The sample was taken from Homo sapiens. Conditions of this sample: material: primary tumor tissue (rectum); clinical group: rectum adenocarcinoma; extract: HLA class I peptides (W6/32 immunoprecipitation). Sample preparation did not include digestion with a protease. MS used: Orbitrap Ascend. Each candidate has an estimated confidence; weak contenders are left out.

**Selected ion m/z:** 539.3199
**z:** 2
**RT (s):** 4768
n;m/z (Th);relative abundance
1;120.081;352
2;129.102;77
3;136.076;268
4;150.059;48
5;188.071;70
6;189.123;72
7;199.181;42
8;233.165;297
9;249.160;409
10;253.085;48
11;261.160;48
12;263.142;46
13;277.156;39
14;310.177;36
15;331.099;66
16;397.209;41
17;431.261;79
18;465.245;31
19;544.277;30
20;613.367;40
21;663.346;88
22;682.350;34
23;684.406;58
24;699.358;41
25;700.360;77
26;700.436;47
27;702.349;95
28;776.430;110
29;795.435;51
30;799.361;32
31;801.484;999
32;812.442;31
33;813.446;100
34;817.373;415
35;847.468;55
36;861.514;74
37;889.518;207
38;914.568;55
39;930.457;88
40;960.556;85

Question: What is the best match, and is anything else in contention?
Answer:
- YITERIIAV, 0.99

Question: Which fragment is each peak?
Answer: 801.484 [y7]; 249.160 [a2]; 136.076 [immonium Y]; 889.518 [b7]; 776.430 [b6]; 663.346 [b5]; 960.556 [b8]; 861.514 [a7]; 189.123 [y2]; 914.568 [y8]; 700.436 [y6]; 277.156 [b2]
Another precursor seems to contribute: FLDGTFSKY, charge 2, m/z 539.27; its peaks: 261.160 [b2]; 310.177 [y2]; 397.209 [y3]; 544.277 [y4]; 702.349 [y6]; 817.373 [y7]; 930.457 [y8]